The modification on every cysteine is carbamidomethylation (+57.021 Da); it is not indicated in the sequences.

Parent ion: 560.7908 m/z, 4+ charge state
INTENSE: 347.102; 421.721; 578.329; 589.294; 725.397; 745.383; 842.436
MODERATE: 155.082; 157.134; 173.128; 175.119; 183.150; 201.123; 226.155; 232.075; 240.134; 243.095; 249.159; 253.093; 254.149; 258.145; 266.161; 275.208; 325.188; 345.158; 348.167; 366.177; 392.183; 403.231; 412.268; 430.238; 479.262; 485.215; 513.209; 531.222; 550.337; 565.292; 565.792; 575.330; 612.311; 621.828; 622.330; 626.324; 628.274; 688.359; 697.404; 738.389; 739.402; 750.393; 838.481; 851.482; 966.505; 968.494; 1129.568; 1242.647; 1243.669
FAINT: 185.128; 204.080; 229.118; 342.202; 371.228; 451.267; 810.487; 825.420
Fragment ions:
ion	m/z
a2	157.134
b2	185.128
int IGS-H2O	240.134
int IGS	258.145
y2	275.208
b3	345.158
int CAD	347.102
int IGSI	371.228
int LYD	392.183
y3	412.268
b5-H2O	513.209
b5	531.222
y8^2+	565.292
y8^2+ M+1	565.792
y4	575.330
y9^2+	621.828
y9^2+ M+1	622.330
b6	628.274
y5	738.389
y12^2+	750.393
y6	851.482
y7	966.505
y8	1129.568
y9	1242.647
Shortlist:
* AICADPIGSILYDLYYHKK 0.99
Elemental formula: C104H158N24O29S
Bonds covered: 13 of 18
Source protein: Cystathionine beta-synthase (Bd3796, Q6MGX3)
Protein positions: 202-220
Taxon: Bdellovibrio bacteriovorus
Precursor neutral mass: 2239.134 Da
Order taken from the database: A1-I2, A4-D5, G8-I10

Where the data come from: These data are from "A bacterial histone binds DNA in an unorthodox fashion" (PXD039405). Recorded for this sample: organism: Bdellovibrio bacteriovorus; material: cells; extract: whole cell extract; method: Q Exactive, HCD, 120 min gradient. The proteins underwent trypsin digestion. MS2 fragmentation method: HCD.